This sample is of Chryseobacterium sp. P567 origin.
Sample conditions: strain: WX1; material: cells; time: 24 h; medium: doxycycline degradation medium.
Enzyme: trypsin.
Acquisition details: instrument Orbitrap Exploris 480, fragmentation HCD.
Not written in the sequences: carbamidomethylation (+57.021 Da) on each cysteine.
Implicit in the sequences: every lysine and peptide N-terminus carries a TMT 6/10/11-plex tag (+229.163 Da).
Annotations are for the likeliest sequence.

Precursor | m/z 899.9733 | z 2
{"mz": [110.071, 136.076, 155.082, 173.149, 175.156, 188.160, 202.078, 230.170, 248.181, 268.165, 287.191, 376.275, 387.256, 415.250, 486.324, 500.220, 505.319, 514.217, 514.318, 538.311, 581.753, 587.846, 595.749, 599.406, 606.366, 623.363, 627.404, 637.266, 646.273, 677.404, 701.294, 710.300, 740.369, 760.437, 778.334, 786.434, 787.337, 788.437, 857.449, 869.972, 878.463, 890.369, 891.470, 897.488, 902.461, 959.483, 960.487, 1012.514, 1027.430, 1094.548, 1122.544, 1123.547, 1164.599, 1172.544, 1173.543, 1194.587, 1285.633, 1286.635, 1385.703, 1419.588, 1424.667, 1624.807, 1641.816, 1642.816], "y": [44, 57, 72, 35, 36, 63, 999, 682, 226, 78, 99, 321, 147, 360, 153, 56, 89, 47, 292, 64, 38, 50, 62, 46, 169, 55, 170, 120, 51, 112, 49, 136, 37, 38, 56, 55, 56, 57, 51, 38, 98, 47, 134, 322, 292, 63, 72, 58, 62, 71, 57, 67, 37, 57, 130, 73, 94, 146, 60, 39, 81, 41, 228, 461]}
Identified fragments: 136.08 -> imm. Y; 230.17 -> tag ion; 287.19 -> b(1); 376.28 -> y(1); 387.26 -> a(2); 415.25 -> b(2); 486.32 -> a(3); 505.32 -> y(2); 514.32 -> b(3); 599.41 -> a(4); 606.37 -> y(3); 627.40 -> b(4); 677.40 -> y(4); 897.49 -> y(6); 902.46 -> b(6); 959.48 -> b(7); 960.49 -> b(7) 13C; 1012.51 -> y(7); 1094.55 -> a(8); 1122.54 -> b(8); 1123.55 -> b(8) 13C; 1172.54 -> y(8); 1285.63 -> y(9); 1286.64 -> y(9) 13C
ID: GQVLCDGYATEK
Est. probability: 0.99
Competing matches: none
Molecular formula: C72[13C]8H129N17[15N]2O25S | Calculated monoisotopic mass: 1797.9337 Da | Precursor mass error: -0.9 ppm | Matched intensity: 49% | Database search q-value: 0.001 | Neutral mass: 1797.932 Da